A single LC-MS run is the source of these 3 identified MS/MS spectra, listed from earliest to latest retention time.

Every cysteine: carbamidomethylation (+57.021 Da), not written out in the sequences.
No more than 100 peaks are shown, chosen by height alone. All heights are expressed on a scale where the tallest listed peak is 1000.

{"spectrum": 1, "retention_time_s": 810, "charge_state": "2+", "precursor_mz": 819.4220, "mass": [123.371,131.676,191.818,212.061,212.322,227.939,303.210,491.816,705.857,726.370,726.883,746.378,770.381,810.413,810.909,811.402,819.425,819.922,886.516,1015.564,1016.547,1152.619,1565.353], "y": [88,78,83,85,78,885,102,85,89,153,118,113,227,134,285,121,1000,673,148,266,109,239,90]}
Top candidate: VSGNQHEELQNVRK
Confidence: strong
Other contenders: none
Measured neutral mass: 1636.829 Da
Identified fragments: 303.210 [y2], 726.370 [y12²⁺], 746.378 [b13²⁺], 810.413 [p-H2O²⁺], 810.909 [p-NH3²⁺], 819.425 [p²⁺], 819.922 [p²⁺ 13C], 886.516 [y7], 1015.564 [y8], 1152.619 [y9]

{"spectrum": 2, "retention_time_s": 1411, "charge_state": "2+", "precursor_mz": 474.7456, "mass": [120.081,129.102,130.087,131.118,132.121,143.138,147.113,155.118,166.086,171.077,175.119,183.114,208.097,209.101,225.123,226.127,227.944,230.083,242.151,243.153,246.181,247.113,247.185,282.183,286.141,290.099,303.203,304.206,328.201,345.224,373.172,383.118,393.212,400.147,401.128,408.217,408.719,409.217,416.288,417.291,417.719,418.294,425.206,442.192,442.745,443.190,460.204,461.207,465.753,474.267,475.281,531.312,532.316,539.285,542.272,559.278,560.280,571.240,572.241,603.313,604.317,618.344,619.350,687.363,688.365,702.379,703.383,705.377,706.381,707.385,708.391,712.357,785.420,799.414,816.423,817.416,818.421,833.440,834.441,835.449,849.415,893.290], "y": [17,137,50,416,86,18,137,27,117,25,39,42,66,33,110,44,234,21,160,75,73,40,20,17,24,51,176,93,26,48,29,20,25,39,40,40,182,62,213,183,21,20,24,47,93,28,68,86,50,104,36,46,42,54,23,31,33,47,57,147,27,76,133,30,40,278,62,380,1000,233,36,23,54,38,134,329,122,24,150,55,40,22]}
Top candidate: VM(+15.99)VEEGLR
Confidence: strong
Other contenders: none
Protein's organism: Mus musculus
Measured neutral mass: 947.477 Da
Identified fragments: 175.119 [y1], 183.114 [b2-CH4SO], 247.113 [b2], 282.183 [b3-CH4SO], 328.201 [y3-NH3], 345.224 [y3], 393.212 [y7-CH4SO²⁺], 425.206 [y7²⁺], 442.745 [p-CH4SO²⁺], 603.313 [y5], 604.317 [y5 13C], 702.379 [y6], 703.383 [y6 13C], 785.420 [y7-CH4SO], 849.415 [y7]
Probable co-eluting peptide: LQSSDLGVK, 2+, precursor 473.76. Ions: 147.113 [y1], 242.151 [b2], 246.181 [y2], 303.203 [y3], 416.288 [y4], 531.312 [y5], 618.344 [y6], 705.377 [y7], 833.440 [y8]

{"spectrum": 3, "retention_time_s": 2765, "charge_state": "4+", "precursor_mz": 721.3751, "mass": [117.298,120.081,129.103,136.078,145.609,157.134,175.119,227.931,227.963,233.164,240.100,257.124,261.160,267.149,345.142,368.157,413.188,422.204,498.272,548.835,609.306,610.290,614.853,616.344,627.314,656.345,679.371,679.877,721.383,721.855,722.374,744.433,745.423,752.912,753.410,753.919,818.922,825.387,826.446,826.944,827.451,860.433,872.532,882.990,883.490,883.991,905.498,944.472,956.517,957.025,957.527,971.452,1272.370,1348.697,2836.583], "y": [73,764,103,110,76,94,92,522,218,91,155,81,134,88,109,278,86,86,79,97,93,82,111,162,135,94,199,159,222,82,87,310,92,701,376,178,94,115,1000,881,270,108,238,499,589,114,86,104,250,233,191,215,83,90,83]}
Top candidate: QQQLESEQFLFFEDQLKKQELAR
Confidence: very strong
Other contenders: none
Protein's organism: Mus musculus
Measured neutral mass: 2881.471 Da
Identified fragments: 120.081 [immonium F], 175.119 [y1], 233.164 [int(FL-CO)], 240.100 [b2-NH3], 257.124 [b2], 261.160 [int(FL)], 345.142 [int(SEQ)], 368.157 [b3-NH3], 498.272 [b4], 548.835 [y9-NH3²⁺], 609.306 [b5-H2O], 610.290 [b5-NH3], 614.853 [y10²⁺], 616.344 [y5], 627.314 [b5], 679.371 [y11²⁺], 679.877 [y11²⁺ 13C], 744.433 [y6], 752.912 [y12²⁺], 753.410 [y12²⁺ 13C], 825.387 [b7-H2O], 826.446 [y13²⁺], 826.944 [y13²⁺ 13C], 827.451 [y13²⁺ 13C2], 872.532 [y7], 882.990 [y14²⁺], 883.490 [y14²⁺ 13C], 883.991 [y14²⁺ 13C2], 956.517 [y15²⁺], 957.025 [y15²⁺ 13C], 957.527 [y15²⁺ 13C2], 971.452 [b8]

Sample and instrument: Organisms in this study: Mus musculus and Heterocephalus glaber. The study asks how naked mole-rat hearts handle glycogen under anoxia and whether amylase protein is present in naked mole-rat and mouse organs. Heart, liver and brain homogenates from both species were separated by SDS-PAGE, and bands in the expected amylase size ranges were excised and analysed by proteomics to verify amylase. Tissue homogenized in RIPA, SDS-PAGE, gel bands (22-65 kDa) excised, reduced, alkylated, trypsin digested, StageTip cleanup; nanoLC C18 on Orbitrap Exploris 480 with FAIMS (-40/-60 V), DDA top 12. Recorded for this sample: extract: in-gel tryptic digest. Protein digestion was performed with trypsin. These are HCD spectra acquired on Orbitrap Exploris 480.